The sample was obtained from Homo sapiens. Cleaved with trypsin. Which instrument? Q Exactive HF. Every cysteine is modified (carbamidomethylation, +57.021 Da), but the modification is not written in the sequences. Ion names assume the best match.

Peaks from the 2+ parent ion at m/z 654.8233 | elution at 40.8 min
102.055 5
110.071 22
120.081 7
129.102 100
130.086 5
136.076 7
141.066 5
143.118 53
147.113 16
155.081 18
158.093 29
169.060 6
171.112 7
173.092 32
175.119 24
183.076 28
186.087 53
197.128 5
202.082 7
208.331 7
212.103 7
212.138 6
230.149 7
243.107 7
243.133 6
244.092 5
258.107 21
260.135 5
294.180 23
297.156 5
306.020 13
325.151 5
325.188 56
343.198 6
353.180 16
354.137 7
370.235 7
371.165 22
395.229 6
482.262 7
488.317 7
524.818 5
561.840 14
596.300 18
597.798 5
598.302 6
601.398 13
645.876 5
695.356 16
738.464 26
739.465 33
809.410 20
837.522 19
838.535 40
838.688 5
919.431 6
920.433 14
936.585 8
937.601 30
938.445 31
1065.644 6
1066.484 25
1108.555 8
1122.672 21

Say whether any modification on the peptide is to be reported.
No, none.

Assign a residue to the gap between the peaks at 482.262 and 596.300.
A difference of 114.038 is observed; it matches asparagine (N), residue mass 114.043.

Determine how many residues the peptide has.
Length: 12 residues.

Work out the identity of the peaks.
| m/z | ion |
|---|---|
| 173.092 | a2 |
| 938.445 | y8 |
| 183.076 | b2-18 |
| 294.180 | y2 |
| 258.107 | b3 |
| 809.410 | y7 |
| 596.300 | y5 |
| 353.180 | b4-18 |
| 1108.555 | y10 |
| 482.262 | y4 |
| 120.081 | imm F |
| 395.229 | y3 |
| 102.055 | a1 |

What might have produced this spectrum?
EAGIENVNSTKF
Estimated confidence: firm, 99%
Runners-up: n/a
Likely also present: NAGQVVHLTLVR, 2+, precursor 653.88. Ions: y1 175.119, b2 186.087, b3 243.107, b4 371.165, y4 488.317, y5 601.398, y7 837.522